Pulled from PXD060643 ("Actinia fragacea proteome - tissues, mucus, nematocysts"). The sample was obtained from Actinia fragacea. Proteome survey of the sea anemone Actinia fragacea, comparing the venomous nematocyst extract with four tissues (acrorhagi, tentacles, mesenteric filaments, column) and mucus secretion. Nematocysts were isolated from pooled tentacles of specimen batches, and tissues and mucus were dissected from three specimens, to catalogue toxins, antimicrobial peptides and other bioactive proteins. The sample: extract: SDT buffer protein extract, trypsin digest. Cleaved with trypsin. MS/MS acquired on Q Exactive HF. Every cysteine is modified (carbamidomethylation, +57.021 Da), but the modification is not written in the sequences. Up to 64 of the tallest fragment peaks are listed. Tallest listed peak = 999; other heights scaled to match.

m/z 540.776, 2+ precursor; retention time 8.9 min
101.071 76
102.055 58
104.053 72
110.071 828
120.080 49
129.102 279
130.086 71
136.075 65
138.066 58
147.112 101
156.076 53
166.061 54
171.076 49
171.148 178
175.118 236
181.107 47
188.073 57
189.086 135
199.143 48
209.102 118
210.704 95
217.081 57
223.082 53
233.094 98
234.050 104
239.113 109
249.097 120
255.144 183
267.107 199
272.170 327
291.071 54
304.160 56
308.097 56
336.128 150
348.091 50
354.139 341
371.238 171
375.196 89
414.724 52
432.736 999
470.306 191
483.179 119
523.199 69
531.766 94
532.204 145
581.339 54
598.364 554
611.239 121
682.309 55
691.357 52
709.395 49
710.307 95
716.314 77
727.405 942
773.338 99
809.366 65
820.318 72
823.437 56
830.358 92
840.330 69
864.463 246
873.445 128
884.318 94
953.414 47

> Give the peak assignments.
{"y(1) +R": 175.118, "y(2) +P": 272.170, "y(3) +V": 371.238, "y(4) +V": 470.306, "y(5) +Q": 598.364, "y(6) +E": 727.405, "y(7) +H": 864.463, "y(7)(2+)": 432.736, "b(2) +SE": 217.081, "b(3) +H": 354.139, "b(4) +E": 483.179, "b(5) +Q": 611.239, "b(6) +V": 710.307, "y(2)-17": 255.144, "y(5)-17": 581.339, "y(6)-18": 709.395, "b(3)-18": 336.128, "a(2)": 189.086, "a(6)": 682.309, "parent-18(2+)": 531.766, "VV-28 internal": 171.148, "VV internal": 199.143, "EH-28 internal": 239.113, "EH-18 internal": 249.097, "EH internal": 267.107, "Imm-Q": 101.071, "Imm-E": 102.055, "Imm-H": 110.071}

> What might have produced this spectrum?
SEHEQVVPR
Confidence: 0.99

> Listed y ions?
y1, y2, y3, y4, y5, y6 and y7.

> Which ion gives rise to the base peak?
For m/z 432.736, the assignment is y(7)(2+): the last 7 residues (HEQVVPR), charge 2+.